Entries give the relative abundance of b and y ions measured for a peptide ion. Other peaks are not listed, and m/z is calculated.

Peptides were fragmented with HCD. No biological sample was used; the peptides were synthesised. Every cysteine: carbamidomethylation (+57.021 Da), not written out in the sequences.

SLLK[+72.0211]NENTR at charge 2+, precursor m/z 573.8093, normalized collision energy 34
[
175.119, 19 [y1]
201.123, 59 [b2]
276.167, 4 [y2]
314.207, 18 [b3]
390.210, 18 [y3]
417.209, 8 [y6^2]
473.751, 14 [y7^2]
514.324, 2 [b4]
519.252, 18 [y4]
530.293, 2 [y8^2]
633.295, 99 [y5]
833.411, 100 [y6]
946.495, 82 [y7]
]

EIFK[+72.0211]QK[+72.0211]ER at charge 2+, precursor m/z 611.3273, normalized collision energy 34
[
175.119, 16 [y1]
243.134, 17 [b2]
304.162, 15 [y2]
390.202, 2 [b3]
416.730, 12 [y5^2]
490.264, 16 [y6^2]
504.278, 37 [y3]
546.806, 1 [y7^2]
590.318, 2 [b4]
632.336, 91 [y4]
832.452, 66 [y5]
979.521, 100 [y6]
1092.605, 1 [y7]
]

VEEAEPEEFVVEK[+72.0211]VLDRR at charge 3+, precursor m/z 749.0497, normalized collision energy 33
[
166.114, 2 [y2^2]
175.119, 12 [y1]
229.118, 28 [b2]
331.220, 21 [y2]
358.161, 10 [b3]
429.198, 6 [b4]
666.885, 6 [y10^2]
731.407, 8 [y11^2]
795.928, 5 [y12^2]
844.454, 100 [y13^2]
858.516, 3 [y6]
908.976, 20 [y14^2]
944.494, 30 [y15^2]
1009.015, 47 [y16^2]
1073.537, 11 [y17^2]
]